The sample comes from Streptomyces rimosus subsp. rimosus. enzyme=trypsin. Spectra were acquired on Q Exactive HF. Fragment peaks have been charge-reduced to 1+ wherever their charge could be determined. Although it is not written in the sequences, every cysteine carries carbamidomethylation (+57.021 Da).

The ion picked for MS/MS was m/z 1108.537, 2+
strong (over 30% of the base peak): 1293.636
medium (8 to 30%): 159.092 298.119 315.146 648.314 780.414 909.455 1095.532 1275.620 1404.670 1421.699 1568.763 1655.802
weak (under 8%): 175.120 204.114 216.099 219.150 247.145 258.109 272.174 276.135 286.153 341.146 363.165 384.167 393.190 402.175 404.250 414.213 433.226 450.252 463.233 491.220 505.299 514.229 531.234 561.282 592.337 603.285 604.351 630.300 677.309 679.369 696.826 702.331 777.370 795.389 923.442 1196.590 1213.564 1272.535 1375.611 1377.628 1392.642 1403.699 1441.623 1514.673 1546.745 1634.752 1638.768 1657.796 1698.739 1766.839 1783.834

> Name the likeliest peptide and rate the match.
FVWQSFQPTWETSSTSGLK 99%

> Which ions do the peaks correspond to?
{"imm(W)": 159.092, "int. QS": 216.099, "a2": 219.150, "b2": 247.145, "int. FQ": 276.135, "int. WQ": 315.146, "int. QSF": 363.165, "int. WQS-H2O": 384.167, "int. WQS": 402.175, "y4": 404.250, "int. VWQ": 414.213, "b3": 433.226, "y5": 505.299, "int. PTWE": 514.229, "b4": 561.282, "y6": 592.337, "b5-H2O": 630.300, "b5": 648.314, "y7": 679.369, "b6-H2O": 777.370, "y8": 780.414, "b6": 795.389, "y9": 909.455, "b7": 923.442, "y10": 1095.532, "y11": 1196.590, "y12-H2O": 1275.620, "y12": 1293.636, "y13-H2O": 1403.699, "y13-NH3": 1404.670, "y13": 1421.699, "y14": 1568.763, "y15-NH3": 1638.768, "y15": 1655.802, "y16-NH3": 1766.839, "y16": 1783.834}